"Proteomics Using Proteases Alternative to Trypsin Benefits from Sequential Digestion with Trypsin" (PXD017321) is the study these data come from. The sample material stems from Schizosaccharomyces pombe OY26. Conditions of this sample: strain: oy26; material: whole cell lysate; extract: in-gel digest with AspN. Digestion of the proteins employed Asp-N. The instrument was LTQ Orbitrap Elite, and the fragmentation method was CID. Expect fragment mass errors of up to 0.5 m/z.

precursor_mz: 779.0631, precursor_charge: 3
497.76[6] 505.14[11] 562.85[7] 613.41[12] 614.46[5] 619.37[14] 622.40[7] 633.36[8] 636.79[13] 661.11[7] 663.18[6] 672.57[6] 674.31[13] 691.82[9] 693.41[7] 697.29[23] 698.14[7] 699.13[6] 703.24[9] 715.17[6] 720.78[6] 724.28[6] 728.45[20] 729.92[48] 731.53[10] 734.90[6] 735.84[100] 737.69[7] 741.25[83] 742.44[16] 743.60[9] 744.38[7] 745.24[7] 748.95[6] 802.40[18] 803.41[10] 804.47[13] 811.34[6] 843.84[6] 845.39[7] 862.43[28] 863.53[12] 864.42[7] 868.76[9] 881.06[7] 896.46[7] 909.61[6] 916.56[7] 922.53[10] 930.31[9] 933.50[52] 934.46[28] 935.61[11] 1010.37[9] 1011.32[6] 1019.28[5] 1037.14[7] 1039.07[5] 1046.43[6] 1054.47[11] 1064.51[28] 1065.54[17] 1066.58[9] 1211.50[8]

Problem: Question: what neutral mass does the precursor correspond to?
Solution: The neutral mass is 2334.167 Da, from (m/z − 1.00728) × 3.

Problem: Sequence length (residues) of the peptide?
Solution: It has 20 residues.

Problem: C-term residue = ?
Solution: L/I, that is, leucine or isoleucine.

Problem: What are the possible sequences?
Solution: DLSQRKPANNFMATQRC[Carbamidomethyl]GKL
Posterior probability: 99%

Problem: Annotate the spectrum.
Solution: 633.36 = y5+, 636.79 = b11++, 703.24 = y18+++, 728.45 = b6+, 735.84 = b19+++, 804.47 = y14++, 845.39 = y7-NH3+, 862.43 = y7+, 863.53 = y7+ 13C, 868.76 = y15++, 896.46 = b8+, 916.56 = y8-NH3+, 930.31 = b16++, 933.50 = y8+, 934.46 = y8+ 13C, 1046.43 = y9-H2O+, 1054.47 = y18++, 1064.51 = y9+, 1065.54 = y9+ 13C, 1211.50 = y10+

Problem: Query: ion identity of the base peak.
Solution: You are looking at b19+++ at m/z 735.84, which corresponds to the first 19 residues (DLSQRKPANNFMATQRCGK), charge 3+.